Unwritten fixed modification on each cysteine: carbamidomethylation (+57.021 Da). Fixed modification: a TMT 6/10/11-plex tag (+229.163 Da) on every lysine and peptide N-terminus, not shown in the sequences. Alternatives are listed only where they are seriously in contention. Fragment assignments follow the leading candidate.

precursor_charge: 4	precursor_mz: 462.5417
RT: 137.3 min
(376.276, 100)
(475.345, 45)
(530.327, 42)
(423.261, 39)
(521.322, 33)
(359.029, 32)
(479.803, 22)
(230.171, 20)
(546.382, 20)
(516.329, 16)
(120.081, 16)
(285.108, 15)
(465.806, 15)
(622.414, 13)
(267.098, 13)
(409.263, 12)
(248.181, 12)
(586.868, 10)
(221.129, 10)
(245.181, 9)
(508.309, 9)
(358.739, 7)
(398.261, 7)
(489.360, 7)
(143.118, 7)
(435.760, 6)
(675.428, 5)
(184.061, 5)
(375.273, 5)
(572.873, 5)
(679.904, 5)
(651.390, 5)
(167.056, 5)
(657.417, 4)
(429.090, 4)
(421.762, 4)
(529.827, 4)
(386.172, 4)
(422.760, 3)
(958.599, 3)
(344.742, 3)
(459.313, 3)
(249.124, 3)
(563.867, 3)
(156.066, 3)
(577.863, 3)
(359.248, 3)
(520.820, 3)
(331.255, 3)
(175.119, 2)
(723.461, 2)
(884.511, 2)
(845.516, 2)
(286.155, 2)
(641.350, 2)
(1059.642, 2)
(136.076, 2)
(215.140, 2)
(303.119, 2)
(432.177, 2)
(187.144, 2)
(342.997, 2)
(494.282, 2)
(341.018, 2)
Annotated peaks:
187.144 int(LT-CO)
215.140 int(LT)
230.171 cleaved tag
245.181 y2++
358.739 b2++
359.248 y1-NH3+
376.276 y1+
423.261 b3++
479.803 b4++
489.360 y2+
521.322 b5-H2O++
530.327 b5++
546.382 y3+
577.863 b6-H2O++
586.868 b6++
651.390 b7++
657.417 y4-H2O+
675.428 y4+
679.904 b8++
845.516 b3+
958.599 b4+
1059.642 b5+
Plausible peptides:
1) KEELTLEGIK	0.99
Calculated monoisotopic mass: 1846.1384 Da
Mass error: -0.4 ppm
Cleavages seen: 8 of 9
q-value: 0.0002
Stretches of unproven order: K1-E2

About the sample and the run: Sample origin: Homo sapiens. Sample details: material: lung tissue; clinical group: never-smoker lung adenocarcinoma without EGFR or ALK alteration; extract: tryptic peptides, high-pH reversed-phase fraction, global proteome; fraction: 24. Digestion was done with trypsin. The fragmentation method was HCD, and the measurements were made on Q Exactive.